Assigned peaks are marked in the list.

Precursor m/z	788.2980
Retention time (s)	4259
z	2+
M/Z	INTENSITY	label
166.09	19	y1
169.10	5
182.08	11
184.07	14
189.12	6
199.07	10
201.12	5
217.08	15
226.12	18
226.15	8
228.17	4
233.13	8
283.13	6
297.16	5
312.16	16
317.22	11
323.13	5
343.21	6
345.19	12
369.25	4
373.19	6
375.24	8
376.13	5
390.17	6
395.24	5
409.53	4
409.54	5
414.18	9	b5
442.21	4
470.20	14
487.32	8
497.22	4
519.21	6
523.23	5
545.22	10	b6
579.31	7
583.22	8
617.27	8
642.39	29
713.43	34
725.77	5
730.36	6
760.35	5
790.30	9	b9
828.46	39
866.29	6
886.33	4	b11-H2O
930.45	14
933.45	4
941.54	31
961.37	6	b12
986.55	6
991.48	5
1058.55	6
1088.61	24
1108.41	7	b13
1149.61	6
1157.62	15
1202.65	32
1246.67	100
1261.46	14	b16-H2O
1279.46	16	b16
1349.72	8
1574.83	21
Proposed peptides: {"PGMGAMGGMGGGM[Oxidation]GGGMF": "90%"}
PTMs: oxidation on M13 | Molecular formula: C62H98N18O20S5 | Bonds covered: 7 of 17 | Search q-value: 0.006 | Protein: 60 kDa heat shock protein, mitochondrial (HSPD1, P10809) | Location: 556-573 | Species: Homo sapiens | Residues the ladder does not order: P1-A5, G7-M9
Apparently also in the isolation window: GPAFNFLDAPAVRVT (2+), giving b3 226.12, b4 373.19, y3 375.24, y6 642.39, y7 713.43, y8 828.46, b9 933.45, y9 941.54, y10 1088.61, y11 1202.65, y12 1349.72

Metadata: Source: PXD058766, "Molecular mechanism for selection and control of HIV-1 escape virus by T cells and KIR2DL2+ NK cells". The study covers Homo sapiens and Human immunodeficiency virus 1. Conditions of this sample: strain: CD4.221-C*12:02; material: B lymphoblastoid cells; treatment: HIV-1 NL4-3 PolV472A infection; genotype: virus Pol V472A mutant; time: 3 days post infection; extract: HLA class I peptides (W6/32 immunoprecipitation); fraction: even fraction pool. Prep note: protease digestion skipped. These spectra were measured on Q Exactive HF.